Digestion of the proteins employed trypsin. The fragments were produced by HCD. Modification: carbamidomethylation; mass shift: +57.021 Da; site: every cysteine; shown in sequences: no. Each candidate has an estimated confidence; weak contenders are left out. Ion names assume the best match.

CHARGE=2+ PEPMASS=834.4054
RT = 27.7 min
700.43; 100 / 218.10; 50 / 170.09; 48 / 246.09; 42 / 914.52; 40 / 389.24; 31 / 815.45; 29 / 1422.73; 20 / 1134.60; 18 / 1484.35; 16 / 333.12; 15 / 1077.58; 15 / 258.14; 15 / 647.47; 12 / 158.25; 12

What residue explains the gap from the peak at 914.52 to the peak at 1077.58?
It works out to 163.06, which fits tyrosine (Y) (residue mass 163.06).

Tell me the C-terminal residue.
Lysine [K].

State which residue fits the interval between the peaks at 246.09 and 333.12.
Gap: 87.03 | Match: serine (S) | Residue mass: 87.03

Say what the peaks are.
700.43 is y6+; 218.10 is a2+; 246.09 is b2+; 914.52 is y8+; 389.24 is y3+; 815.45 is y7+; 1422.73 is y13+; 1134.60 is y10+; 333.12 is b3+; 1077.58 is y9+; 258.14 is y2-H2O+

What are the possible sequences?
NMSSNGYVDPTIIEK
Assignment confidence: confident, 99%